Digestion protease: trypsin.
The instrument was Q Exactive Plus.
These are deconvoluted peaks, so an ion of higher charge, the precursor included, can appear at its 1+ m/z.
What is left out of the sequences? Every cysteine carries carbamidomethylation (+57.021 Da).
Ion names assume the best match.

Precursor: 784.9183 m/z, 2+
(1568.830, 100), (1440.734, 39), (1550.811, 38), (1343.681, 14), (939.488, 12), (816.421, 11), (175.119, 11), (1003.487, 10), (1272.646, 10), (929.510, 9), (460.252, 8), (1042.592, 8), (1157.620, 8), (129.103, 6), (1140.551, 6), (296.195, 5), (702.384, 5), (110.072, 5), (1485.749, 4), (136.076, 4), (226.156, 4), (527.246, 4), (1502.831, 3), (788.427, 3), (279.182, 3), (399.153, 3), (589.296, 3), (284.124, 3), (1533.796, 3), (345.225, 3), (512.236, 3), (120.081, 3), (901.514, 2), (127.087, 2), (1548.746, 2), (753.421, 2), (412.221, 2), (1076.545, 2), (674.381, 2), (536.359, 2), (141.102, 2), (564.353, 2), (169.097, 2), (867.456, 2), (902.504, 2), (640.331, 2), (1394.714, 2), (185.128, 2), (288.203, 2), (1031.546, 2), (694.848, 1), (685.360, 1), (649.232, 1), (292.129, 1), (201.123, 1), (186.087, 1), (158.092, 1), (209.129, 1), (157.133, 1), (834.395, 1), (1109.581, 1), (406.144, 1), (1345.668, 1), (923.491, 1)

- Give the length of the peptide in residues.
  It contains 14 residues.

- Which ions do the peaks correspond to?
  m/z 158.092: y1-NH3
m/z 175.119: y1
m/z 209.129: b2-NH3
m/z 226.156: b2
m/z 279.182: b3-H2O
m/z 284.124: PAD internal
m/z 399.153: PADD internal
m/z 412.221: b4
m/z 460.252: y4
m/z 512.236: PADDL internal
m/z 527.246: b5
m/z 589.296: y5
m/z 640.331: b6
m/z 685.360: y6-NH3
m/z 702.384: y6
m/z 753.421: b7
m/z 816.421: y7
m/z 867.456: b8
m/z 929.510: y8
m/z 1042.592: y9
m/z 1109.581: b10
m/z 1157.620: y10
m/z 1272.646: y11
m/z 1343.681: y12
m/z 1394.714: b13
m/z 1440.734: y13
m/z 1568.830: prec

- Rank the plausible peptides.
  KPADDLLNLEGLDR
ID confidence: firm
Lower-ranked matches: none in contention